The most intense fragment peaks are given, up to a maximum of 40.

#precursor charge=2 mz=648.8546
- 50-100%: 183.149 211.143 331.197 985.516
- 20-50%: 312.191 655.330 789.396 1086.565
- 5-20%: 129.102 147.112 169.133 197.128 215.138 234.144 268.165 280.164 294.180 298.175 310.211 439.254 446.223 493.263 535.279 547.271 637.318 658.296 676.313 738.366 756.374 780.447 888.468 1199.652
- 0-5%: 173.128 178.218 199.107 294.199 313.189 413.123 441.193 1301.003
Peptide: PLTPVIETDPSK (99%)
Formula: C58H97N13O20
Matched intensity: 88%
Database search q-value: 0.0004
Source protein: SusC-like TonB-dependent receptor (Fjoh_1560, A5FJN2)
Organism: Flavobacterium johnsoniae
Measured neutral mass: 1295.695 Da
Peak assignments:
y9: 985.516
b2: 211.143
a2: 183.149
y3: 331.197
b3: 312.191
y10: 1086.565
internal PVIETD: 655.330
y7: 789.396
y6: 676.313
internal PV-CO: 169.133
internal LT: 215.138
internal PV: 197.128
y9 2+: 493.263
y1-H2O: 129.102
internal TPV: 298.175
y5: 547.271
internal TPV-H2O: 280.164
y1: 147.112
y8: 888.468
internal PVIE: 439.254
internal PVI: 310.211
b3-H2O: 294.180
y11: 1199.652
y4: 446.223
y2: 234.144
y6-H2O: 658.296
y3-H2O: 313.189
internal TP: 199.107

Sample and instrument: The specimen is from Flavobacterium johnsoniae UW101. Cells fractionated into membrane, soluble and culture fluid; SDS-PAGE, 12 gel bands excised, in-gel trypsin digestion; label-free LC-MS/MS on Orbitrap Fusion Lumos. Conditions of this sample: strain: UW101; extract: SDS-PAGE gel bands, trypsin digest. Cleaved with trypsin. MS/MS acquired on Orbitrap Fusion Lumos.